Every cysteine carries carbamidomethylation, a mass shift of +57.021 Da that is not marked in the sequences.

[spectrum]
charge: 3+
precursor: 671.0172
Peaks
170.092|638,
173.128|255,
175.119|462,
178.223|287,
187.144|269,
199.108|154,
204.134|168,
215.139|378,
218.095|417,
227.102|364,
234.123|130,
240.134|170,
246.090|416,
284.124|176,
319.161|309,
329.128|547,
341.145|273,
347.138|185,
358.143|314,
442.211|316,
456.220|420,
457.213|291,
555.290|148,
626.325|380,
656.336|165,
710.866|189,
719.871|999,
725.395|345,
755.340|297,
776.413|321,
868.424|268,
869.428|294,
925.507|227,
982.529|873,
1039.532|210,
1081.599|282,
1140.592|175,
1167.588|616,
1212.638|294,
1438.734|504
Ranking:
- NMTIIPEMVGSIVAVHN(deam)GK (99%)
Modifications: deamidation on N17
Elemental formula: C87H147N23O27S2
Calculated monoisotopic mass: 2010.0278 Da
Cleavages seen: 14 of 18
Neutral mass: 2010.030 Da
Peaks accounted for:
* 187.144 = internal-TI-CO
* 199.108 = internal-PE-CO
* 204.134 = y2
* 215.139 = internal-TI
* 218.095 = a2
* 227.102 = internal-PE
* 246.090 = b2
* 319.161 = y3
* 329.128 = b3-H2O
* 347.138 = b3
* 358.143 = internal-PEM
* 442.211 = b4-H2O
* 456.220 = y4
* 457.213 = internal-PEMV
* 555.290 = y5
* 626.325 = y6
* 710.866 = y14-H2O++
* 719.871 = y14++
* 725.395 = y7
* 776.413 = y15++
* 925.507 = y9
* 982.529 = y10
* 1081.599 = y11
* 1212.638 = y12
* 1438.734 = y14

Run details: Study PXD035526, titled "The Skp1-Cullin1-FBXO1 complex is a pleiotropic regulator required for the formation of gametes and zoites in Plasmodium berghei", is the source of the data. Species: Plasmodium berghei anka. Formaldehyde-fixed parasites lysed in RIPA, anti-HA magnetic bead immunoprecipitation, on-bead urea reduction/alkylation and trypsin digestion, C18 desalting; nanoLC-ESI-MS/MS DDA on Q Exactive Plus or Orbitrap Fusion Lumos, 90 min C18 gradient. Experimental condition: strain: ANKA; extract: anti-HA co-immunoprecipitation.